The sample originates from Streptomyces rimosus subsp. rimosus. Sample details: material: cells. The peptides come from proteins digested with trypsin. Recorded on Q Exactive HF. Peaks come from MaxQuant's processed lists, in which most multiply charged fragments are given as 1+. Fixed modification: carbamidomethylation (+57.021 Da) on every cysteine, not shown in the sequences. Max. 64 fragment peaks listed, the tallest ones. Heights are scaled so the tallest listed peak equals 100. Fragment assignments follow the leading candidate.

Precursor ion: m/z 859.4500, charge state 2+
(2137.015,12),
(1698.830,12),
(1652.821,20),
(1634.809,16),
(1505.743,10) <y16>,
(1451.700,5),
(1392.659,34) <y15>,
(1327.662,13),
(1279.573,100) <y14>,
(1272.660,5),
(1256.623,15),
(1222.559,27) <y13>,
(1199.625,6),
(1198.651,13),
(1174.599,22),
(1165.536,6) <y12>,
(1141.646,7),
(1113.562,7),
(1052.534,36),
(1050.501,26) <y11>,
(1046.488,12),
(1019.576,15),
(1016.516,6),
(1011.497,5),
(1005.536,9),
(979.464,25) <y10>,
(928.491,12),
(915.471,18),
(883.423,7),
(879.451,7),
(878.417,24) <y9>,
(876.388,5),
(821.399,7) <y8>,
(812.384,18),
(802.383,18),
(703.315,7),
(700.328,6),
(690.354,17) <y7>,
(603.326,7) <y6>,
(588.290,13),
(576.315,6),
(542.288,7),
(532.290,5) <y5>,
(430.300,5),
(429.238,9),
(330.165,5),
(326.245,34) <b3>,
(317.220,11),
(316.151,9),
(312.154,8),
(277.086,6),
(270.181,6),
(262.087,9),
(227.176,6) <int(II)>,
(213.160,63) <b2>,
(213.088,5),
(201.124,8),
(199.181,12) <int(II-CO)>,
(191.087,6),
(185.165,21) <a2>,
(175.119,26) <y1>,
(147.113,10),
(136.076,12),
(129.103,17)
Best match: LVIIGGDATGMSAASQAR
Conf.: 99%
Alternatives: none
Modifications: none | Monoisotopic mass: 1716.8829 Da | Error: +1.5 ppm | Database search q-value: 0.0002